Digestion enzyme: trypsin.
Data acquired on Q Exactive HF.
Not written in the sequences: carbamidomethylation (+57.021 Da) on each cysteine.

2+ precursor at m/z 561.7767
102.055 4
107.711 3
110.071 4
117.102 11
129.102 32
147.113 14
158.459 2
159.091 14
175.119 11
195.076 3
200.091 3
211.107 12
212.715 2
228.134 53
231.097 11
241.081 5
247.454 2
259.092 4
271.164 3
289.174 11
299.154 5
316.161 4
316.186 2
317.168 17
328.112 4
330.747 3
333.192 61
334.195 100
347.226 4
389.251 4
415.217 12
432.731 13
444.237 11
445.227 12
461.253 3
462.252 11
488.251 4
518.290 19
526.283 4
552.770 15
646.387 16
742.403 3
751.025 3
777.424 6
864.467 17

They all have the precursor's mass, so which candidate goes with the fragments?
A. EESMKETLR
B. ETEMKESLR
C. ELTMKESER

A: EESMKETLR. For the b and y ions, the match counts are 8 for A, 2 for B and 1 for C.

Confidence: almost certain, 99%
Ions assigned: 175.119 = y1 | 389.251 = y3 | 518.290 = y4 | 646.387 = y5 | 777.424 = y6 | 864.467 = y7 | 432.731 = y7^2 | 259.092 = b2 | 488.251 = y8-18^2 | 241.081 = b2-18 | 328.112 = b3-18 | 102.055 = a1 | 231.097 = a2 | 552.770 = precursor-18^2